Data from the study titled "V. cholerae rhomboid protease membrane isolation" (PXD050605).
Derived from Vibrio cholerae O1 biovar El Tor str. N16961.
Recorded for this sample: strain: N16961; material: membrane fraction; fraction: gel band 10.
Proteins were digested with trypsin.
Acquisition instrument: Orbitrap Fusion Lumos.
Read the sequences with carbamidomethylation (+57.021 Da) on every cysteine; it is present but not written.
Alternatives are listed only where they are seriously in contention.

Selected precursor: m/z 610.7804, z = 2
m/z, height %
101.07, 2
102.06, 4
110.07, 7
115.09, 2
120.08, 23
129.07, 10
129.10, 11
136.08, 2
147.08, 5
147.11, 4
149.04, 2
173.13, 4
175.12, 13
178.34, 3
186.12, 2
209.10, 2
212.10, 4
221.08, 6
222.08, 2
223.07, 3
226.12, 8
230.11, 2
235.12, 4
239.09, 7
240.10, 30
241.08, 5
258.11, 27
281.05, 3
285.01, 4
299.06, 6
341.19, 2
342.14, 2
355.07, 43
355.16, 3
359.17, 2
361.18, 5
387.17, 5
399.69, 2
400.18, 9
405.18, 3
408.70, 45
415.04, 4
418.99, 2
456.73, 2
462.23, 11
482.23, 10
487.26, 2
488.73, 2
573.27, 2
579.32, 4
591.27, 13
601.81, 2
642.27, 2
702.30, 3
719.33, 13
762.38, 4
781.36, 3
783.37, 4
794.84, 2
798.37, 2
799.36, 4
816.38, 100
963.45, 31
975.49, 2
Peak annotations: 101.07: imm(Q); 102.06: a1; 120.08: imm(F); 175.12: y1; 226.12: PQ internal; 230.11: a2; 240.10: b2-H2O; 241.08: b2-NH3; 258.11: b2; 355.16: PQE internal; 361.18: y3; 387.17: b3-H2O; 399.69: y7-H2O++; 400.18: y7-NH3++; 405.18: b3; 408.70: y7++; 462.23: y4; 482.23: y8++; 573.27: y5-H2O; 591.27: y5; 642.27: PQETAD internal; 702.30: y6-NH3; 719.33: y6; 798.37: y7-H2O; 799.36: y7-NH3; 816.38: y7; 963.45: y8
Proposed sequence: EQFPQETADR (99%)
Elemental formula: C51H77N15O20
Monoisotopic mass: 1219.5469 Da
Bond coverage: 7 of 9
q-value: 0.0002
Species: Vibrio cholerae
Observed mass: 1219.546 Da
Order taken from the database: E1-Q2, A8-D9